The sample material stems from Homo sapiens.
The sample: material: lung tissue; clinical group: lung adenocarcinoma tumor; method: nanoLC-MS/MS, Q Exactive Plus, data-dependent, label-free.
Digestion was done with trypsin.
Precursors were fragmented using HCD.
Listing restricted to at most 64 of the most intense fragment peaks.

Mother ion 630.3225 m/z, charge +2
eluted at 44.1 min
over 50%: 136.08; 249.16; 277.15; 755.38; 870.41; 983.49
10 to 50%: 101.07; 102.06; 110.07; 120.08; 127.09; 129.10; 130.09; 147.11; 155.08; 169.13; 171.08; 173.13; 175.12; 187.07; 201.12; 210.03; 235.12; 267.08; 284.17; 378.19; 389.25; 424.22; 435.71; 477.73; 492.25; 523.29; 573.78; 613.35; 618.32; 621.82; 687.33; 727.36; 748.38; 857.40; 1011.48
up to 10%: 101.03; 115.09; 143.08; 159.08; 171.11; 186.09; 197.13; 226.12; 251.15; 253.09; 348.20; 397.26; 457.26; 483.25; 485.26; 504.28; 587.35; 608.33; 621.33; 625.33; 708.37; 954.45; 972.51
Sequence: LYLDHNN(+0.98)LTR
ID confidence: 90%
Other contenders: LYLDHN(+0.98)NLTR [5%]
Localization is not certain.
Elemental formula: C55H86N16O18
Precursor mass error: -0.1 ppm
Intensity explained: 52%
Backbone bonds with an ion: 8 of 9
From protein: Fibromodulin (FMOD, Q06828)
Organism: Homo sapiens
Stretches of unproven order: L8-T9
Explained peaks under the best match: 175.12 [y1]; 389.25 [y3]; 504.28 [y4]; 618.32 [y5]; 755.38 [y6]; 378.19 [y6^2+]; 870.41 [y7]; 435.71 [y7^2+]; 983.49 [y8]; 492.25 [y8^2+]; 573.78 [y9^2+]; 277.15 [b2]; 249.16 [a2]; 253.09 [int. DH]; 110.07 [imm H]; 136.08 [imm Y]